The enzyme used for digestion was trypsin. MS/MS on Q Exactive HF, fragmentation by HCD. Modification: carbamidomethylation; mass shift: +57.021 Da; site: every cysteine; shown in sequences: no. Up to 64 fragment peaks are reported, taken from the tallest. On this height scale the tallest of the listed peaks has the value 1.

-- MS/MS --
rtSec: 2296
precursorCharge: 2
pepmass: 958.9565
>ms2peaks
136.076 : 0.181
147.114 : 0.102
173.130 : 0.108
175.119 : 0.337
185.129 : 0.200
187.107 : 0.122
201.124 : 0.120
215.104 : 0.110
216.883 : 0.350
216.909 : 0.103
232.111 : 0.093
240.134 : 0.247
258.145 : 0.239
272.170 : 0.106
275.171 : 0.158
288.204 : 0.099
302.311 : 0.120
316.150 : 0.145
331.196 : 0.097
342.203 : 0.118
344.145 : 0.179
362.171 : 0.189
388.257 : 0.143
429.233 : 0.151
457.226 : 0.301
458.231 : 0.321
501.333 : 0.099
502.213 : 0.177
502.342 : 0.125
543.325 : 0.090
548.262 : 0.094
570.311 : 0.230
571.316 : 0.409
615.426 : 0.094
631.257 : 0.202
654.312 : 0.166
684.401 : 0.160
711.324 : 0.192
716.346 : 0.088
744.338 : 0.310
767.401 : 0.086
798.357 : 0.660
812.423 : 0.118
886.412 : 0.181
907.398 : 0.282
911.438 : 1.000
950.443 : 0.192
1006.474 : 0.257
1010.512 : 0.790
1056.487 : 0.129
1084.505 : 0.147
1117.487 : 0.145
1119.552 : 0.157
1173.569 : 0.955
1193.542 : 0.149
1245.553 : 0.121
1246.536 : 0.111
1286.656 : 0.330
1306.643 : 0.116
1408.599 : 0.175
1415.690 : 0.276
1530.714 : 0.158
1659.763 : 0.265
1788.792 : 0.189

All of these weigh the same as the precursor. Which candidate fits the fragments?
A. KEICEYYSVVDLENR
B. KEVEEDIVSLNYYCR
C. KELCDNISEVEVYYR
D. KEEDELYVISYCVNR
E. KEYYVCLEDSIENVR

Candidate D, KEEDELYVISYCVNR. Count the b and y ions that match: 4 for A, 5 for B, 4 for C, 19 for D and 4 for E.

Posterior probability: 99%
Assignments: y_1+ = 175.12, y_4+ = 548.26, y_5+ = 711.32, y_6+ = 798.36, y_7+ = 911.44, y_8+ = 1010.51, y_9+ = 1173.57, y_10+ = 1286.66, y_11+ = 1415.69, y_12+ = 1530.71, y_13+ = 1659.76, y_14+ = 1788.79, b_2+ = 258.15, b_4+ = 502.21, b_5+ = 631.26, b_6+ = 744.34, b_7+ = 907.40, b_8+ = 1006.47, b_9+ = 1119.55, b_2-H2O+ = 240.13, a_6+ = 716.35, precursor-NH3++ = 950.44, internal IS-CO = 173.13, internal IS = 201.12, imm Y = 136.08